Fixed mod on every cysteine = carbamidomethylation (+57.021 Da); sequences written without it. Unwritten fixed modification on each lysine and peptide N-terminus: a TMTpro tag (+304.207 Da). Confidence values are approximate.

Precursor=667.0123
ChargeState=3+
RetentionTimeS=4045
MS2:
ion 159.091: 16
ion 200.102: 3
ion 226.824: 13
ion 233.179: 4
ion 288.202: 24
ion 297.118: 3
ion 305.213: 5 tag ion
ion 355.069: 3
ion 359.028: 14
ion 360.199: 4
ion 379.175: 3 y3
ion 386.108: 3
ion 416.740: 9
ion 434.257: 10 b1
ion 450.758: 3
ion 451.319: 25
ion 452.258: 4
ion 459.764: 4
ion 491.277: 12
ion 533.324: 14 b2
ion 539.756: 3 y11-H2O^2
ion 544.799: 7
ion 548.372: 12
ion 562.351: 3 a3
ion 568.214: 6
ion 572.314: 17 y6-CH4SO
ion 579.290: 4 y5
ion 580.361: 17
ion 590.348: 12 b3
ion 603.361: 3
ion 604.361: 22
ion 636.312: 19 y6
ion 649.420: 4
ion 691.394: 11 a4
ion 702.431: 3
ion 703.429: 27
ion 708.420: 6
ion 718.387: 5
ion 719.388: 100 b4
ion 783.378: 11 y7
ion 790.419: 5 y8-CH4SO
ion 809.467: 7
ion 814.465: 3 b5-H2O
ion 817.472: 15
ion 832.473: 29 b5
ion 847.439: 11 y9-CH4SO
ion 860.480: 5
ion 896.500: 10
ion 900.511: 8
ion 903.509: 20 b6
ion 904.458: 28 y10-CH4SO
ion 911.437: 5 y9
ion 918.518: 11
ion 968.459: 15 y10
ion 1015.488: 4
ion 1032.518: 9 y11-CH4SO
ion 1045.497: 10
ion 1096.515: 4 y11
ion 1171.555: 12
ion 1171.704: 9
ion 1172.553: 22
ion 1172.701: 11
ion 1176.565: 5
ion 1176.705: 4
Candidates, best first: {"EVGELAQGGAFGSIM(+15.99)GR": "very high"}
Modifications: oxidation on M15
Molecular formula: C79[13C]7H140N22[15N]2O28S
Precursor error: -0.7 ppm
Matched intensity: 47%
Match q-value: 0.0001
From protein: fructose-bisphosphate aldolase (fba, Q6MKP8)
Species: Bdellovibrio bacteriovorus
Stretches of unproven order: G9-A10, S13-I14, M15-R17
Probably mixed in: ADLVNTWSTQEK (3+, m/z 667.37): y1 451.32, b2 491.28, y2 580.36, b3 604.36, b4 703.43, y3 708.42, y4 809.47, b5 817.47, y5 896.50, b6 918.52

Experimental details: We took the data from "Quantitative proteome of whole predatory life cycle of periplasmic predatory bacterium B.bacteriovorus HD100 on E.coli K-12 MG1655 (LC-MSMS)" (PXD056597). The biological material was derived from Bdellovibrio bacteriovorus HD100. Recorded for this sample: strain: HD100 and K-12 MG1655; material: cell pellet; genotype: wild type; medium: Ca/HEPES buffer. The sample was digested using trypsin. Recorded on Orbitrap Fusion Lumos.